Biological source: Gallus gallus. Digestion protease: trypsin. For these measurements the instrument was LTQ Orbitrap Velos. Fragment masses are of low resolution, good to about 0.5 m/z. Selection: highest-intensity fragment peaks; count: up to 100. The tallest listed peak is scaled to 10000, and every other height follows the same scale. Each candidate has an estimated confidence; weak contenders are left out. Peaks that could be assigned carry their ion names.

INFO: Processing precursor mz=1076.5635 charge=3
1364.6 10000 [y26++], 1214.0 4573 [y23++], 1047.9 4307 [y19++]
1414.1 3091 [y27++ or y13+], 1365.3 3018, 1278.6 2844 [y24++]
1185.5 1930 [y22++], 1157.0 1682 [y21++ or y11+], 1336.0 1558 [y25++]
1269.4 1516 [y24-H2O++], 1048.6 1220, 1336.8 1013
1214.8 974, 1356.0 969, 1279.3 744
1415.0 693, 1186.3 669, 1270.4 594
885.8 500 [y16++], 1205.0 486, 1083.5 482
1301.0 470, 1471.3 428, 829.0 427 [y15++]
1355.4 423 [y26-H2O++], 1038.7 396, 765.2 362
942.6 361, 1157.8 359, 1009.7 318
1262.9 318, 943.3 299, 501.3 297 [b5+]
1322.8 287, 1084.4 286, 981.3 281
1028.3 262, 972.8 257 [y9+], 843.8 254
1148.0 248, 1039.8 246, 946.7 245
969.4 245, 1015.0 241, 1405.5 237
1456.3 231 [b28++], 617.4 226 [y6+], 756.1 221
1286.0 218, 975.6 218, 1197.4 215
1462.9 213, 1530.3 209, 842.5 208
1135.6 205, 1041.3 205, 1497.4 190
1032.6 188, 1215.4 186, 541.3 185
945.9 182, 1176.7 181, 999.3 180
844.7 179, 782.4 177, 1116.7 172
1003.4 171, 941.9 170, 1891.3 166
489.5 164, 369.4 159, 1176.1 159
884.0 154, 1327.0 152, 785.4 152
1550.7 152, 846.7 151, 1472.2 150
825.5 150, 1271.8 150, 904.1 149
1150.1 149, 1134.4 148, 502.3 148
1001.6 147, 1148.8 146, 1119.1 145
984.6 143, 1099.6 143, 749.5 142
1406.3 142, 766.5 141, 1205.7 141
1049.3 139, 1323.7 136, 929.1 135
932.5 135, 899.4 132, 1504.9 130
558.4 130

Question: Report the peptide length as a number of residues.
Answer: A total of 31 residues.

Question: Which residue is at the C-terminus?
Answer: Residue: lysine (K).

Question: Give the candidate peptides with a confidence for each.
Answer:
1) DATNVGDEGGFAPNILENKEALELLKTAIGK (prob. 99%)